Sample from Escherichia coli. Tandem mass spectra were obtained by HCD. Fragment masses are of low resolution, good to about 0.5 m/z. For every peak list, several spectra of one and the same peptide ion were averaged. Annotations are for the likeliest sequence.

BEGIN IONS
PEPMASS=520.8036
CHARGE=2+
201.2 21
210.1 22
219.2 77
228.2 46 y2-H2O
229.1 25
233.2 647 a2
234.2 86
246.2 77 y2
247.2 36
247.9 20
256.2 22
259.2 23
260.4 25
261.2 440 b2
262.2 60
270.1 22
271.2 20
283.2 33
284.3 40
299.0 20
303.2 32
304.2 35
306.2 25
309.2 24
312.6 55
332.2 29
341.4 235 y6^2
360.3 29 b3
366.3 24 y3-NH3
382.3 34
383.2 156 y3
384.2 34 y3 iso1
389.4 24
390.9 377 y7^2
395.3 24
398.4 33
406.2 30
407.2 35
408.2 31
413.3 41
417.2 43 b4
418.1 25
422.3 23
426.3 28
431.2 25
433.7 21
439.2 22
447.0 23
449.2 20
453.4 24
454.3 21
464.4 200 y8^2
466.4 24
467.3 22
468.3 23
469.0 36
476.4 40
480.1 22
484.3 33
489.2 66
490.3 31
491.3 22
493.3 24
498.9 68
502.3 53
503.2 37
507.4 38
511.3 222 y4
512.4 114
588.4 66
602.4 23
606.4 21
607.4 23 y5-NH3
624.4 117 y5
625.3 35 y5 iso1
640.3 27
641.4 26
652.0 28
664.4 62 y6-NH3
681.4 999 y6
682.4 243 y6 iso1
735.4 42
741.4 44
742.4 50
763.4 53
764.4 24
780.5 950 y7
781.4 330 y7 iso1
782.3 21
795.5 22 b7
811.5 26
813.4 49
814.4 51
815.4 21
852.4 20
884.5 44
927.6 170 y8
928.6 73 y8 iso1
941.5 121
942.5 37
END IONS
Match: LFVGLQHAR
Reliability: secure
Modifications: none | Cleavages seen: 7 of 8 | Protein match: Sulfate/thiosulfate import ATP-binding protein CysA (cysA, P16676) | Taxon: Escherichia coli | Residues the ladder does not order: A8-R9